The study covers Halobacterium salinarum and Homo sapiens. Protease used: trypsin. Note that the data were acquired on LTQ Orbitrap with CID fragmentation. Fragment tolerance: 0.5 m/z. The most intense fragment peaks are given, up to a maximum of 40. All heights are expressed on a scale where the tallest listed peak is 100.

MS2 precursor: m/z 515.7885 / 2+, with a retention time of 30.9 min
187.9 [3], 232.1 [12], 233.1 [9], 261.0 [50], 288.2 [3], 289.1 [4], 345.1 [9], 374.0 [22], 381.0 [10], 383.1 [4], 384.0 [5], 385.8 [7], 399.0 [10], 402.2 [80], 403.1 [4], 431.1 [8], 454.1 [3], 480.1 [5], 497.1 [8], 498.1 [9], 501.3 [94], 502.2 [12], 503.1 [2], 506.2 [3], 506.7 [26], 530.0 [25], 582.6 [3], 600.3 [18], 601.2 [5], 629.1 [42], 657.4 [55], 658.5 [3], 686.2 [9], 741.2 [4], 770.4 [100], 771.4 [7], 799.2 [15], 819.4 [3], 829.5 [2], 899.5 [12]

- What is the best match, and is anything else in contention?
  MELGVVGLGR
Match probability: 99%
Next best: none in contention

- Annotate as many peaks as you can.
  232.1 (y2), 345.1 (y3), 402.2 (y4), 501.3 (y5), 600.3 (y6), 657.4 (y7), 770.4 (y8), 385.8 (y8 2+), 899.5 (y9), 261.0 (b2), 374.0 (b3), 431.1 (b4), 530.0 (b5), 629.1 (b6), 686.2 (b7), 799.2 (b8), 506.7 (p-H2O 2+), 502.2 (y5 13C), 658.5 (y7 13C)